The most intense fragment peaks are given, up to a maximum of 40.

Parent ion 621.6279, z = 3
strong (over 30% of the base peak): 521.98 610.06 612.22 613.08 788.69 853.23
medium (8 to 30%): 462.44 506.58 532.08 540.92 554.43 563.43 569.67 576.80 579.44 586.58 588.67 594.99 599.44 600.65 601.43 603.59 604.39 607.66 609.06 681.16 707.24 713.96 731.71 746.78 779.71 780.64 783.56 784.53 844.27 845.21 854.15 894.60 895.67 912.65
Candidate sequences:
1. SAENTLHVVEGM[+15.9949]QFER (near certain)
PTMs: oxidation on M12; Formula: C78H123N23O28S; Calculated monoisotopic mass: 1861.8629 Da; Error: -0.5 ppm; Backbone bonds with an ion: 11 of 15
Assignments: 506.58 is y(8)²⁺; 540.92 is b(10)²⁺; 569.67 is b(11)²⁺; 579.44 is y(4); 599.44 is b(6)-NH3; 681.16 is y(11)²⁺; 707.24 is b(13)²⁺; 731.71 is y(12)²⁺; 780.64 is b(14)²⁺; 783.56 is y(6); 784.53 is y(6) iso1; 788.69 is y(13)²⁺; 853.23 is y(14)²⁺; 912.65 is y(7)

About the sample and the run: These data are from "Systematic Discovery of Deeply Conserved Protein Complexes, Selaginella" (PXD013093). Sampled organism(s): Selaginella moellendorffii. Proteolytic enzyme: trypsin. The instrument was Orbitrap Fusion Lumos. Fragments were measured at unit resolution, so match them within 0.5 m/z.